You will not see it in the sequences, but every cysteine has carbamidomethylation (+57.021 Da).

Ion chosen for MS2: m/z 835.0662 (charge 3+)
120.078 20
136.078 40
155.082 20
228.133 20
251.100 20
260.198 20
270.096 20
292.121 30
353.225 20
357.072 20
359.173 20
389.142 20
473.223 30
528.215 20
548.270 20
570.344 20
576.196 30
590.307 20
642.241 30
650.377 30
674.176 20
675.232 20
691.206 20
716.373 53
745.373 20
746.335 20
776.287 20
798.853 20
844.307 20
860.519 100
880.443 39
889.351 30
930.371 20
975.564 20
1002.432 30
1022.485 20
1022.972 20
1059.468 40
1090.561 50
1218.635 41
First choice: VVCNDWDIGPEQDDPLGIGYIK
Confidence: 99%
Modifications: only the fixed ones
Formula: C111H167N27O37S
Calculated mass: 2502.1737 Da
Precursor error: +1.2 ppm
Intensity explained: 45%
Cleavages seen: 11 of 21
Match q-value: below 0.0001
Residues the ladder does not order: V1-C3, D5-D7, P10-E11, P15-L16, G17-Y20, I21-K22
Peak identities:
136.08	immonium Y
155.08	int(GP)
228.13	int(GIG)
260.20	y2+
359.17	b3+
473.22	b4+
650.38	y6+
860.52	y8+
889.35	b7+
975.56	y9+
1002.43	b8+
1059.47	b9+
1090.56	y10+
1218.64	y11+

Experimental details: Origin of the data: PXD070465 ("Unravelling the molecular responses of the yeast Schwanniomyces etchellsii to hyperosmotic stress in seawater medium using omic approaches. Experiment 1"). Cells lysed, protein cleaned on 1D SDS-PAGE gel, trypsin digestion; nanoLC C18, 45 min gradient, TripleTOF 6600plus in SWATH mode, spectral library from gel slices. Sample details: organism: Schwanniomyces etchellsii; strain: CECT 11406; material: yeast cells. Protease used: trypsin. Instrument of acquisition: TripleTOF 6600+.